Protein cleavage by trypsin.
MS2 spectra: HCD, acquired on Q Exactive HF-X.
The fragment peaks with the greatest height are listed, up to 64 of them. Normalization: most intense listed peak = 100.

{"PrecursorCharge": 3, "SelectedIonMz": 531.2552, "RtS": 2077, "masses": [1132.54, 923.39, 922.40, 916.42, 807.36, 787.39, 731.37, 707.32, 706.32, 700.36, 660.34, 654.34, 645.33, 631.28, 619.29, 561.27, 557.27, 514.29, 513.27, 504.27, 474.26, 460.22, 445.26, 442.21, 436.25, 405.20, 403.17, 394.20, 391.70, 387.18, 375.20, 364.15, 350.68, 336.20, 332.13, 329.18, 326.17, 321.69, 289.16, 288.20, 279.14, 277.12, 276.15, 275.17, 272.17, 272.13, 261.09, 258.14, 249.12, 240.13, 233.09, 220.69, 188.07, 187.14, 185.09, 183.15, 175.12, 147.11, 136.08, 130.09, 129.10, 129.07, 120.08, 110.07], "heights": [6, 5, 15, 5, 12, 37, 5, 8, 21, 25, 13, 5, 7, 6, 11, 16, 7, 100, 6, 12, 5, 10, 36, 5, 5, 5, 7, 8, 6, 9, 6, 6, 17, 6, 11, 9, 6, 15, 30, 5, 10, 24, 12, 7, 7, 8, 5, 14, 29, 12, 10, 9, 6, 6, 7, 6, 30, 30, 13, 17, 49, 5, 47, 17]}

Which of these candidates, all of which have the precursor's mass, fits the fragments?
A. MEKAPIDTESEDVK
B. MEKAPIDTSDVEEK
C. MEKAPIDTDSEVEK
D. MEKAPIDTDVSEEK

B
In terms of matched b and y ions, the counts are 9 for A, 13 for B, 11 for C and 11 for D.

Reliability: almost certain, 99%
Identified fragments: 129.10: y1-H2O | 130.09: y1-NH3 | 147.11: y1 | 233.09: a2 | 258.14: y2-H2O | 261.09: b2 | 276.15: y2 | 279.14: b5++ | 326.17: internal-PID | 329.18: internal-EKA | 387.18: y3-H2O | 405.20: y3 | 442.21: b4-H2O | 460.22: b4 | 504.27: y4 | 557.27: b5 | 619.29: y5 | 706.32: y6 | 807.36: y7 | 922.40: y8 | 1132.54: y10